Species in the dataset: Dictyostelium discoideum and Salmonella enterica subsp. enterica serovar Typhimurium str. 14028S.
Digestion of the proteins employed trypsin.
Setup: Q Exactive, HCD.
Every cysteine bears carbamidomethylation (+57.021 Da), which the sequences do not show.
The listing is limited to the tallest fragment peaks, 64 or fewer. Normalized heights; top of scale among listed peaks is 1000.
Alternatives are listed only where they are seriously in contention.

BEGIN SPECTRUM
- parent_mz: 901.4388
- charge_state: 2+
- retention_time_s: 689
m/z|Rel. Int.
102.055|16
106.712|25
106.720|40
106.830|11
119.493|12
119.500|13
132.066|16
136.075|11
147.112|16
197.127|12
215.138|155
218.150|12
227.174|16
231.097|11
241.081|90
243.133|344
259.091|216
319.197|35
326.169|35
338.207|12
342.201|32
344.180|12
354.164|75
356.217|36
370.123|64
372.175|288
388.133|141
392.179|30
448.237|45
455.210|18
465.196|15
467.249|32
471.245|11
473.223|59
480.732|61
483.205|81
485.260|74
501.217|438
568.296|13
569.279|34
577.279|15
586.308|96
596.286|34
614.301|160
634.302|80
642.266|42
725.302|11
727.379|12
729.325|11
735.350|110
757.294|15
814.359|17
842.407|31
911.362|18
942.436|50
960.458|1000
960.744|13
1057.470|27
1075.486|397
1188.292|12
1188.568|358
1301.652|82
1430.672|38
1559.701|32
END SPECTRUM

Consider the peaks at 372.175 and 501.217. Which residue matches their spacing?
Peak-to-peak difference 129.042; matches glutamate (E), residue mass 129.043.

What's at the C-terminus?
It is lysine (K).

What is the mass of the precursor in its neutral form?
1800.863 Da. Working: subtract the proton mass 1.00728 from the m/z, then multiply by 2.

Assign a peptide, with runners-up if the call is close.
IEEEIIDPQTGEETAK
Assignment confidence: almost certain

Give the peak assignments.
147.112	y(1) +K
218.150	y(2) +A
319.197	y(3) +T
448.237	y(4) +E
577.279	y(5) +E
634.302	y(6) +G
735.350	y(7) +T
960.458	y(9) +PQ
480.732	y(9)²⁺
1075.486	y(10) +D
1188.568	y(11) +I
1301.652	y(12) +I
243.133	b(2) +IE
372.175	b(3) +E
501.217	b(4) +E
614.301	b(5) +I
727.379	b(6) +I
842.407	b(7) +D
1057.470	y(10)-H2O
354.164	b(3)-H2O
483.205	b(4)-H2O
596.286	b(5)-H2O
215.138	a(2)
344.180	a(3)
473.223	a(4)
586.308	a(5)
227.174	internal II
231.097	internal ET
241.081	internal EE-H2O
259.091	internal EE
326.169	internal IDP
338.207	internal EII-H2O
342.201	internal IID
356.217	internal EII
370.123	internal EEE-H2O
388.133	internal EEE
471.245	internal EIID
485.260	internal EEII
642.266	internal PQTGEE
102.055	imm E